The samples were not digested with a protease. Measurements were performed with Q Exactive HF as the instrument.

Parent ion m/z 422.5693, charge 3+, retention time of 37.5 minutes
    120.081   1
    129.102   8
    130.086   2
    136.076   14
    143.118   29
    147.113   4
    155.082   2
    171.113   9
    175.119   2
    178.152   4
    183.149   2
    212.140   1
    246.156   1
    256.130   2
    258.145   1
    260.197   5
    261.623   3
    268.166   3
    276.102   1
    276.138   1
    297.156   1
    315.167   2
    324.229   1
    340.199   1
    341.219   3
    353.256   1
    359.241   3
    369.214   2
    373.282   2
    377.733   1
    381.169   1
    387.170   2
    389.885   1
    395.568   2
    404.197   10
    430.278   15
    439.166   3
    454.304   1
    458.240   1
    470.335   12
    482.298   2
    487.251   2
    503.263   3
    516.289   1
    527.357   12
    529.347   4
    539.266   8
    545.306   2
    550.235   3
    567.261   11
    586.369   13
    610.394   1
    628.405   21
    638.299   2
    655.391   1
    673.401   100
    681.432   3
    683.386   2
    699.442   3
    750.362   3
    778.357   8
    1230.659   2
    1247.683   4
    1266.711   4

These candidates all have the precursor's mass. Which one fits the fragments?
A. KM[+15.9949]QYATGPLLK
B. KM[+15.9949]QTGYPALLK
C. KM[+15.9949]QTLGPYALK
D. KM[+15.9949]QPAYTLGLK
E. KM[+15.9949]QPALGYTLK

Option A: KM[+15.9949]QYATGPLLK. b and y ions matched in the spectrum: 11 for A, 5 for B, 4 for C, 4 for D and 4 for E.

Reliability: 99%
Fragment matches:
129.102  y1-H2O
130.086  y1-NH3
136.076  Imm-Y
147.113  y1
212.140  b2-CH4SO
256.130  int. TGP
260.197  y2
268.166  int. GPL
276.138  b2
324.229  int. PLL
340.199  b3-CH4SO
341.219  y7-H2O++
369.214  int. TGPL
373.282  y3
387.170  b3-NH3
404.197  b3
439.166  int. M[+15.9949]QY
470.335  y4
503.263  b4-CH4SO
527.357  y5
539.266  a4
550.235  b4-NH3
567.261  b4
610.394  y6-H2O
628.405  y6
638.299  b5
681.432  y7-H2O
699.442  y7
778.357  b7-H2O